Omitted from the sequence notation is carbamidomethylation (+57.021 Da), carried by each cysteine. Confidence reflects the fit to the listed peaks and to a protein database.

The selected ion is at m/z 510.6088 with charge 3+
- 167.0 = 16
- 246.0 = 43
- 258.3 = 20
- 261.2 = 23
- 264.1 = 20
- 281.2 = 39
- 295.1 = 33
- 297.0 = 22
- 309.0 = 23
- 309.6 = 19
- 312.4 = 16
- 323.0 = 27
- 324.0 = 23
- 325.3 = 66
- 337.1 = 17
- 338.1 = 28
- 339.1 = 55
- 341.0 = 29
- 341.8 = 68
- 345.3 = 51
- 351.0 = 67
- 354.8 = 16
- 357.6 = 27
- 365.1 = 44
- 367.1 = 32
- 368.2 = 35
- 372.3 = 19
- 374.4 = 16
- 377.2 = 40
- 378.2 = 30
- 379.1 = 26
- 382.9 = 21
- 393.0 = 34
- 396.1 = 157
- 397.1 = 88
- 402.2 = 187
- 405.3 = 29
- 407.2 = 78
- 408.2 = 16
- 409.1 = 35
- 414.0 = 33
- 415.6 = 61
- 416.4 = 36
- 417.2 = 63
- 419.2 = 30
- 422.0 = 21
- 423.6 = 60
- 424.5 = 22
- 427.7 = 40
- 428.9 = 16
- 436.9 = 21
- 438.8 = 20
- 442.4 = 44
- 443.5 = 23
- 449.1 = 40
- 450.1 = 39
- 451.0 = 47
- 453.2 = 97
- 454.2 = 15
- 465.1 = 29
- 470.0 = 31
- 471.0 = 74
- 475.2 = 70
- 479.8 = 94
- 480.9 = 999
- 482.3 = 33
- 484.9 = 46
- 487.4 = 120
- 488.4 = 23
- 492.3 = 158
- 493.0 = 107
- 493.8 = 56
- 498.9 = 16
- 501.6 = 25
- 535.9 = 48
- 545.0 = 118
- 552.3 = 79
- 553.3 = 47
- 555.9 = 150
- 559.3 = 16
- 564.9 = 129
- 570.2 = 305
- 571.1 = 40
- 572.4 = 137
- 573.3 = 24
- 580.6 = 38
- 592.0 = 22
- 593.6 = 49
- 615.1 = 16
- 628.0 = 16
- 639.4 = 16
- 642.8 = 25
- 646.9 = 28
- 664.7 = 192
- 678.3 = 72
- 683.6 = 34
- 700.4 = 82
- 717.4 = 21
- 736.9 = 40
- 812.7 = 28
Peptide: DSPAAQFLQGLGVAR (0.99)
Theoretical neutral mass: 1528.7998 Da
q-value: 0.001
Protein match: Aconitate hydratase (Tb10.61.2880, Q388J9)
Location: 692-706
Observed mass: 1528.805 Da
Order not shown by the fragments: D1-S2, P3-A5, G10-L11, V13-R15
Matched peaks: {"345.3": "y3", "402.2": "y4", "572.4": "y6", "700.4": "y7", "480.9": "y9^2", "545.0": "y10^2", "664.7": "y13^2", "570.2": "b6", "717.4": "b7", "479.8": "b9^2", "564.9": "b11^2", "555.9": "b11-H2O^2", "571.1": "b6 M+1", "573.3": "y6 M+1"}

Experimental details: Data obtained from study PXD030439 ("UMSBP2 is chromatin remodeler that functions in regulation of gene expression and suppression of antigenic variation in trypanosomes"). Sample from Trypanosoma brucei. Recorded for this sample: material: cell lysate; treatment: affinity pull-down with TbUMSBP2 bait; extract: high-salt eluate, SDS-PAGE gel band, tryptic digest. The protease here was trypsin. MS2 spectra: CID, acquired on LTQ Orbitrap. Fragments were measured at unit resolution, so match them within 0.5 m/z.